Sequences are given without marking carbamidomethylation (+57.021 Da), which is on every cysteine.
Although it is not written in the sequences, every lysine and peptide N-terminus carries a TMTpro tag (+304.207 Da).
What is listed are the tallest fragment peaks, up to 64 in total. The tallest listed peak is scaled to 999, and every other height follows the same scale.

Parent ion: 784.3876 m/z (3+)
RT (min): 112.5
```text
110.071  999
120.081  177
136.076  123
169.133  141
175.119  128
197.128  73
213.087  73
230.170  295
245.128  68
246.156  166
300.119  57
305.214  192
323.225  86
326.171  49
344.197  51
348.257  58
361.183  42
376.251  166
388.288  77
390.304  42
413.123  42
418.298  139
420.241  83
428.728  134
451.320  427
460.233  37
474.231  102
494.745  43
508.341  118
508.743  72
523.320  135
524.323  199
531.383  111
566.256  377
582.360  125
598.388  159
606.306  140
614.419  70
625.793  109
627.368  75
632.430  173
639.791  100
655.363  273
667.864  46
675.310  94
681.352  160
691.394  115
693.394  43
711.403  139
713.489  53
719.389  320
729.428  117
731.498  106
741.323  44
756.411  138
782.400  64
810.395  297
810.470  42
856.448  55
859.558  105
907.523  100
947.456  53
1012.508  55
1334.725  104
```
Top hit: DEGLHCDFACLMFK 0.99
Formula: C91[13C]14H161N21[15N]4O29S3; Calculated mass: 2350.1405 Da; Share of listed intensity explained: 42%; Backbone bonds with an ion: 11 of 13; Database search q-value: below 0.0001; Taxon: Homo sapiens
Ion assignments: y1 +K 451.320 | y2 +F 598.388 | y3 +M 729.428 | b1 +D 420.241 | b3 +EG 606.306 | b4 +L 719.389 | b5 +H 856.448 | b5^2+ 428.728 | b6^2+ +C 508.743 | b7^2+ +D 566.256 | b8^2+ +F 639.791 | b9^2+ +A 675.310 | a4 691.394 | int HCD 413.123 | imm. H 110.071 | imm. F 120.081 | whole tag 305.214
Further peaks fit a co-eluting peptide: IITVQLDENNPVEMK, 3+, precursor 784.44. Ions: b2 531.383 | y2 582.360 | b3 632.430 | y3 711.403 | b4 731.498 | y4 810.470 | b5 859.558 | y5 907.523

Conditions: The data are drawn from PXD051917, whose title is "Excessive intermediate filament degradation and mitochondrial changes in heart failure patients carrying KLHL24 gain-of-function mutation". Organism(s): Homo sapiens. Cardiomyocytes were lysed in SDS, reduced, alkylated, digested with trypsin, labelled with TMTpro, pooled and split into 20 high-pH fractions. FFPE heart tissue was digested label-free. Both were run on nanoLC C18 with Orbitrap Exploris 480 DDA. Digestion enzyme: trypsin. MS instrument: Orbitrap Exploris 480 | fragmentation: HCD.